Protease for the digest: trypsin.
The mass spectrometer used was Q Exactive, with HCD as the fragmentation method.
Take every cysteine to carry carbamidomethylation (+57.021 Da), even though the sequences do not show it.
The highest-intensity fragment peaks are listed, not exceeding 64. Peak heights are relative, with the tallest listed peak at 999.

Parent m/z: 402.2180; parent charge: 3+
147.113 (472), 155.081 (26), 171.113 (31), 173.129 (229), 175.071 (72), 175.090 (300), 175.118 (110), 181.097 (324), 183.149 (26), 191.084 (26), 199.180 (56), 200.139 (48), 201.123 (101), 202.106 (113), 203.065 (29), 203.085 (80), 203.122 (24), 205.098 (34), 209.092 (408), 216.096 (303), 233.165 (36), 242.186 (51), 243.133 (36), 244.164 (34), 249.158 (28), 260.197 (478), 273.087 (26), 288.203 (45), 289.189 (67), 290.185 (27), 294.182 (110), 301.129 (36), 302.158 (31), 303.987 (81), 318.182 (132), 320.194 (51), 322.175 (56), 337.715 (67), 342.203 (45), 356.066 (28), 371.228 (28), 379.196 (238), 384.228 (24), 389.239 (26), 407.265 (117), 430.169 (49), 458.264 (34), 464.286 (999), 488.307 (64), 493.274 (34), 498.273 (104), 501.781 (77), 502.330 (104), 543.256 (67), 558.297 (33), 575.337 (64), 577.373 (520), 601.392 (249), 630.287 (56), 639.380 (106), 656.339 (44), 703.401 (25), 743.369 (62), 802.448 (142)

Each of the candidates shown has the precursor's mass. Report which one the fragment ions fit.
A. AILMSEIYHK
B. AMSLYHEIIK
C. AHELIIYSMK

It's B: AMSLYHEIIK. Looking at matched b and y ions, we get 1 for A, 9 for B and 1 for C.

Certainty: confident, 98%
Assigned peaks: 147.113 = y(1) | 260.197 = y(2) | 502.330 = y(4) | 639.380 = y(5) | 320.194 = y(5)^2 | 802.448 = y(6) | 458.264 = y(7)^2 | 501.781 = y(8)^2 | 203.085 = b(2) | 242.186 = y(2)-H2O | 493.274 = y(8)-NH3^2 | 558.297 = y(9)-H2O^2 | 175.090 = a(2) | 430.169 = int. YHE | 543.256 = int. LYHE